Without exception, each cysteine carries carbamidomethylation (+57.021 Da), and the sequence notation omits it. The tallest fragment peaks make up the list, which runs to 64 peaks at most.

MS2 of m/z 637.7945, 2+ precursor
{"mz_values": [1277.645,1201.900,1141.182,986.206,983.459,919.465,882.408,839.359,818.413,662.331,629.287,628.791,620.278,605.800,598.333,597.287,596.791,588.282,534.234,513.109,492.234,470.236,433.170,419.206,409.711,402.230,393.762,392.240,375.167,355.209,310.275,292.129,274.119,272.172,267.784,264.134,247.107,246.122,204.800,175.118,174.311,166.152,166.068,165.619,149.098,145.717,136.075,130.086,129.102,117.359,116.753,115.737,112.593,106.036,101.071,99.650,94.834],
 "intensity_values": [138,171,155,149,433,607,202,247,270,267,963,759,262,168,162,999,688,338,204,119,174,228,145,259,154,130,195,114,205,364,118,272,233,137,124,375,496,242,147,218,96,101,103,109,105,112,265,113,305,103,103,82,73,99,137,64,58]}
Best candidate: QYTGYKDM[Oxidation]PR (confidence 0.99)
Modifications: oxidation on M8
Calculated monoisotopic mass: 1273.5761 Da
Precursor mass error: -1.3 ppm
Backbone bonds with an ion: 7 of 9
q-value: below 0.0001
Residues the ladder does not order: Q1-Y2, G4-Y5
Matched peaks:
- 175.118: y1
- 272.172: y2
- 419.206: y3
- 534.234: y4
- 662.331: y5
- 882.408: y7
- 983.459: y8
- 492.234: y8 2+
- 292.129: b2
- 355.209: y3-CH4SO
- 470.236: y4-CH4SO
- 598.333: y5-CH4SO
- 818.413: y7-CH4SO
- 919.465: y8-CH4SO
- 274.119: b2-H2O
- 375.167: b3-H2O
- 433.170: b4-NH3
- 839.359: b7-NH3
- 101.071: a1
- 264.134: a2
- 628.791: p-H2O 2+
- 629.287: p-NH3 2+
- 136.075: imm Y

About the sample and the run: Sample from Prevotella intermedia ATCC 25611 = DSM 20706. Experimental condition: strain: ATCC 25611; medium: brain-heart infusion and tryptic soy broth with hemin, vitamin K and cysteine; time: 24 h growth. Peptides were produced with trypsin as the protease. Run on Orbitrap Fusion Lumos.